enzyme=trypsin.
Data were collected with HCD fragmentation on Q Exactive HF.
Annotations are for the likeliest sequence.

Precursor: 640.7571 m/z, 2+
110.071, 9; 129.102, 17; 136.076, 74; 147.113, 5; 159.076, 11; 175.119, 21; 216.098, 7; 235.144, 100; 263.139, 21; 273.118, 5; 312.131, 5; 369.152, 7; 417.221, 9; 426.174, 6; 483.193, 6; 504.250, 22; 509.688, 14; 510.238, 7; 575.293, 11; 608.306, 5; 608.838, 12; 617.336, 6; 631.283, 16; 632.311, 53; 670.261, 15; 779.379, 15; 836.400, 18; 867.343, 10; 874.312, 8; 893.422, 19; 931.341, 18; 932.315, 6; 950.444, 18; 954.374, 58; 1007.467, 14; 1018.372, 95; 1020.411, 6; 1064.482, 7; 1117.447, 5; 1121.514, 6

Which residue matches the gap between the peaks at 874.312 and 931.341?
The difference is 57.029, which corresponds to glycine (G), residue mass 57.021.

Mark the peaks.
{"175.119": "y1", "670.261": "y5", "874.312": "y7", "931.341": "y8", "1018.372": "y9", "509.688": "y9^2+", "1117.447": "y10", "263.139": "b2", "273.118": "y2-NH3", "867.343": "y8-CH4SO", "954.374": "y9-CH4SO", "235.144": "a2", "136.076": "immonium Y"}

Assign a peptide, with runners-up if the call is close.
#1 YVSGGM(+15.99)C(+57.02)GYDR	99%
Likely co-fragmented peptide: TGGGGGGGFGASGGAGR/2 at m/z 640.29, with b2 159.076, b3 216.098, y5 417.221, y6 504.250, y7 575.293, y8 632.311, y9 779.379, y10 836.400, y11 893.422, y12 950.444, y13 1007.467, y14 1064.482, y15 1121.514